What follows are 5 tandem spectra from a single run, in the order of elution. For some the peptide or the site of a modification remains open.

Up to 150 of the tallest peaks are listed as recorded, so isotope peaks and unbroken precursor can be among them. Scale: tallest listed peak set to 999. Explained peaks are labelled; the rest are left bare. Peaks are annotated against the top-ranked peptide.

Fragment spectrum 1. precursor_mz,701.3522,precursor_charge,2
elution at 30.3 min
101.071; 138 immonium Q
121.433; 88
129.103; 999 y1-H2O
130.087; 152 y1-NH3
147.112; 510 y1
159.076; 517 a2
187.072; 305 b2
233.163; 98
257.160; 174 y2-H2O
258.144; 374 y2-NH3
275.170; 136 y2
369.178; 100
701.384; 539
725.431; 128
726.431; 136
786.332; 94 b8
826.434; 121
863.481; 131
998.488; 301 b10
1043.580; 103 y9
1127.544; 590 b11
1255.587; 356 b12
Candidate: DADGGVDRIVEQK - 99%

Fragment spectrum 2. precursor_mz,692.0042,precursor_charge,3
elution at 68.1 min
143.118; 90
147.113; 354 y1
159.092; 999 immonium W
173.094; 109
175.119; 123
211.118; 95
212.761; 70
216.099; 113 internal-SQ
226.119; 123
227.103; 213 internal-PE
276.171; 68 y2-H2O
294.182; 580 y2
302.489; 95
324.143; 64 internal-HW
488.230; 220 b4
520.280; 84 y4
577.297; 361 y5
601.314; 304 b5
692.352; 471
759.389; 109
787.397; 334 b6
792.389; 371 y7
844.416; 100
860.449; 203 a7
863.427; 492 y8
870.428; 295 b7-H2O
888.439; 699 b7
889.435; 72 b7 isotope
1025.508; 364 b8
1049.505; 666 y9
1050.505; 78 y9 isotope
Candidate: RMAELWTHWASQGPEFK - 99%

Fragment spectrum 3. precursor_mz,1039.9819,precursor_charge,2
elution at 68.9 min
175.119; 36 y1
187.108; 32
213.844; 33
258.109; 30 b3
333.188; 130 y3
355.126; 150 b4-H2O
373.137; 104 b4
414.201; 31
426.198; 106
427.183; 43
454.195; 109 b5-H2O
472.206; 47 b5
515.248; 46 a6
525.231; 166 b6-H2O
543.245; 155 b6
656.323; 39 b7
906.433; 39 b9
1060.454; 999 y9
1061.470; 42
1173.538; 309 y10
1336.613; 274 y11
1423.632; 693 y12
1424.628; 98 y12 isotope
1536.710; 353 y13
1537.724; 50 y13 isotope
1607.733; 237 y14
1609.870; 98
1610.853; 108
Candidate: EGADVAISYLPQEEEDASR - 99%

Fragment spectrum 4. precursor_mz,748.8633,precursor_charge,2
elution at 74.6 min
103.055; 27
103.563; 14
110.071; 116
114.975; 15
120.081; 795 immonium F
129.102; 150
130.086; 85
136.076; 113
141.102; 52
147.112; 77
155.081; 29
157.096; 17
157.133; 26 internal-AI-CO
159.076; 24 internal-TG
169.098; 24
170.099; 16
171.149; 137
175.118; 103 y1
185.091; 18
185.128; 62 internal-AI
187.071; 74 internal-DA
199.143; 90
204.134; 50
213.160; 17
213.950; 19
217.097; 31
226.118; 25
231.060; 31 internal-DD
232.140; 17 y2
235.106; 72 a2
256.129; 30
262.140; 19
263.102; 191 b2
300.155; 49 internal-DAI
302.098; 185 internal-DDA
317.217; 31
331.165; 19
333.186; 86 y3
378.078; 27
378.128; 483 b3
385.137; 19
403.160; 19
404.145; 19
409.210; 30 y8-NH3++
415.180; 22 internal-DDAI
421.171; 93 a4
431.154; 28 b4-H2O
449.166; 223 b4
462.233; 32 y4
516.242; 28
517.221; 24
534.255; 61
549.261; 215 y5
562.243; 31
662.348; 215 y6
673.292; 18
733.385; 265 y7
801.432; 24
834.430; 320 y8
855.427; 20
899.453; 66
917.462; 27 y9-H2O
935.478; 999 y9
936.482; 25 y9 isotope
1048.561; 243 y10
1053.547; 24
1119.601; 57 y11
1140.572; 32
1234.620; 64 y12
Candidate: FDDAITTALSETGR - 99%

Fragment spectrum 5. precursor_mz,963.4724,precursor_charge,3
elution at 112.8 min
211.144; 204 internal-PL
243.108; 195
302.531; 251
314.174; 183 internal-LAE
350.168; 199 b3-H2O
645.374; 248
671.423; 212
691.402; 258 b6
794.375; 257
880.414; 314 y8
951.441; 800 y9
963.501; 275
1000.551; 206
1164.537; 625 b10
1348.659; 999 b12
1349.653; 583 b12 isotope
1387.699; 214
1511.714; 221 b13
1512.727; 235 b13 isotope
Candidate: HVMPLIQDDDLAYLAELADEM(ox)SAAIK - 60%

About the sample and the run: Sampled organism(s): Microbacterium sp. The study examines the proteome of Microbacterium sp. HG3 exposed to 10 µM uranyl nitrate compared with unexposed control cultures. Samples were taken 30 min, 4 h and 24 h after exposure, and spectra were searched against a protein database derived from the strain's complete genome. Conditions of this sample: strain: HG3. Proteolysis was carried out with trypsin. The spectra were recorded on Q Exactive HF.